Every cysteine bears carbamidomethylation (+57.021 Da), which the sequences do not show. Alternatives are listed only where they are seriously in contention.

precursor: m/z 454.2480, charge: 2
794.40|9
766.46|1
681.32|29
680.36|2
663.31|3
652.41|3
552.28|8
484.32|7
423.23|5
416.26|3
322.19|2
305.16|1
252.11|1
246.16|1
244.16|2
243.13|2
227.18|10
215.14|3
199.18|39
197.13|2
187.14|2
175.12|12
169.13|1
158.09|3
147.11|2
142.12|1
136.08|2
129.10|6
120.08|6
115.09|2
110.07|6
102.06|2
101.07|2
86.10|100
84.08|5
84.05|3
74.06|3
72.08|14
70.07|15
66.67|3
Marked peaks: [(175.12, "y1"), (322.19, "y2"), (423.23, "y3"), (552.28, "y4"), (681.32, "y5"), (794.40, "y6"), (227.18, "b2"), (158.09, "y1-NH3"), (305.16, "y2-NH3"), (663.31, "y5-H2O"), (199.18, "a2"), (215.14, "LE-CO internal"), (243.13, "LE internal"), (74.06, "immonium T"), (84.05, "immonium E-H2O"), (86.10, "immonium L/I"), (102.06, "immonium E"), (120.08, "immonium F")]
Plausible peptides:
1. LLEETFR - confident
Mods: none; Formula: C41H66N10O13; Precursor error: +0.4 ppm; Share of listed intensity explained: 74%; From protein: Poly(A) polymerase I (pcnB, Q1D9A9); Neutral mass: 906.481 Da; Residues the ladder does not order: none

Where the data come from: Sampled organism(s): Myxococcus xanthus DK 1622. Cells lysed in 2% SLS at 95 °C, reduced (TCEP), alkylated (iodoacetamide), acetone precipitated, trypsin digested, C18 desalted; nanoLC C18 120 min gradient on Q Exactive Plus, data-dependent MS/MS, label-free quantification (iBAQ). Conditions of this sample: strain: DK1622 derivative. Peptides were produced with trypsin as the protease.